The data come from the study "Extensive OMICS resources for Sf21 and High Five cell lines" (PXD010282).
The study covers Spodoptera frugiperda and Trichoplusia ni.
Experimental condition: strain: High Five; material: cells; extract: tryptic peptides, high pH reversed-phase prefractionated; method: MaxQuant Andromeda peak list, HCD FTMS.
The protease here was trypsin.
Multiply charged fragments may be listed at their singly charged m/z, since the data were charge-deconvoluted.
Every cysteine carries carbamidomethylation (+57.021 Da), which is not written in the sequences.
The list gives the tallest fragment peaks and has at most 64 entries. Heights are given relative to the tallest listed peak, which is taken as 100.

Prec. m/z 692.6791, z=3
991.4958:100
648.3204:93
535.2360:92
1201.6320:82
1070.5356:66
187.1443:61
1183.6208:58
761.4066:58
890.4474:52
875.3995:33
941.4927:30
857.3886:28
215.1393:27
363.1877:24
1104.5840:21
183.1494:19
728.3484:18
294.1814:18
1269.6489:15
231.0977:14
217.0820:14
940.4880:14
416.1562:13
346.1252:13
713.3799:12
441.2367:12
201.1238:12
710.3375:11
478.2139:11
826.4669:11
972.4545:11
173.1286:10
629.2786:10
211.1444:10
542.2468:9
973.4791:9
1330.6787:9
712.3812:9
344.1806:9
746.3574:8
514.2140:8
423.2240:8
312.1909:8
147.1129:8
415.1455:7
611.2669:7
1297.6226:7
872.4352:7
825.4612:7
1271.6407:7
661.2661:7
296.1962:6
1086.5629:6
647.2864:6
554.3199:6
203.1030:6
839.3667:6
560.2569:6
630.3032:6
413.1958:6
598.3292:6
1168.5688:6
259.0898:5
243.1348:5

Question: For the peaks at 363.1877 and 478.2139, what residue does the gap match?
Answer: A residue mass of 115.0269, that of aspartate (D), matches the observed gap of 115.0262.

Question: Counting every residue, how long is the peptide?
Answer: Residues: 19.

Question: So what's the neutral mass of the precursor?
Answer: 2075.015 Da [(m/z − 1.00728) × 3].

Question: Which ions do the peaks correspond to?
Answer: 147.1129: y1 +K, 363.1877: y3 +SE, 478.2139: y4 +D, 535.2360: y5 +G, 648.3204: y6 +L, 761.4066: y7 +I, 890.4474: y8 +E, 991.4958: y9 +T, 1104.5840: y10 +L, 1201.6320: y11 +P, 1330.6787: y12 +E, 215.1393: b2 +TL, 560.2569: b5 +SEE, 647.2864: b6 +S, 746.3574: b7 +V, 875.3995: b8 +E, 972.4545: b9 +P, 231.0977: y4-NH3++, 872.4352: y8-H2O, 973.4791: y9-H2O, 1086.5629: y10-H2O, 1183.6208: y11-H2O, 542.2468: b5-H2O, 629.2786: b6-H2O, 728.3484: b7-H2O, 857.3886: b8-H2O, 1168.5688: b11-H2O, 1297.6226: b12-H2O, 187.1443: a2, 173.1286: internal LS-CO, 183.1494: internal PL-CO, 201.1238: internal LS, 211.1444: internal PL, 217.0820: internal SE, 243.1348: internal EI, 294.1814: internal PLT-H2O, 312.1909: internal PLT, 344.1806: internal LTE, 346.1252: internal SEE, 441.2367: internal EPLT, 554.3199: internal PLTEI

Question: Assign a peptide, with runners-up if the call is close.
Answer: TLSEESVEPLTEILGDSEK, probability 0.99